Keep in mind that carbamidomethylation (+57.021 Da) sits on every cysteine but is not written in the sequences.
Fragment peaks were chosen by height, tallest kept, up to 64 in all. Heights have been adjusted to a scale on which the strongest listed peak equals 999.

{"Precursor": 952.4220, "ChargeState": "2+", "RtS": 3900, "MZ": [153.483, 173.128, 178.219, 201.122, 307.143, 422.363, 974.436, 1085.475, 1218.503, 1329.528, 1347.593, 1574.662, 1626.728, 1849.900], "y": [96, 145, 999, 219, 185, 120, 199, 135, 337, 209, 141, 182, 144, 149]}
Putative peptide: SLEDLQDEYDFK[GG]CK, very likely
Modified residues: a diglycine remnant of ubiquitin on K12; Elemental formula: C81H122N20O31S; Explained intensity: 49%; Source protein: Signal transducer and activator of transcription 1-alpha/beta (STAT1, P42224); Precursor neutral mass: 1902.829 Da; Residues the ladder does not order: S1-L2, D4-Q6, D7-E8, Y9-K12, C13-K14
Explained peaks:
* 307.143 = y2
* 974.436 = y6
* 1218.503 = y8
* 1574.662 = y11
* 201.122 = b2
* 1085.475 = y7-H2O
* 1329.528 = y9-NH3
* 173.128 = a2

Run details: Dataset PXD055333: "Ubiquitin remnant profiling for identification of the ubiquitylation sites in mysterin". The sample under study is from Homo sapiens. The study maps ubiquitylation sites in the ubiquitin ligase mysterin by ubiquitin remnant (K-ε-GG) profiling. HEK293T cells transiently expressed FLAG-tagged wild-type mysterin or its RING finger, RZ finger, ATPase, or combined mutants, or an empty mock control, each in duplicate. Sample details: strain: HEK293T; material: cells; genotype: mysterin RING finger and RZ finger mutant (H4014N/H4509A) overexpression; extract: K-ε-GG ubiquitin remnant peptide enrichment. Digestion protease: trypsin. Measured on Orbitrap Fusion Lumos (HCD).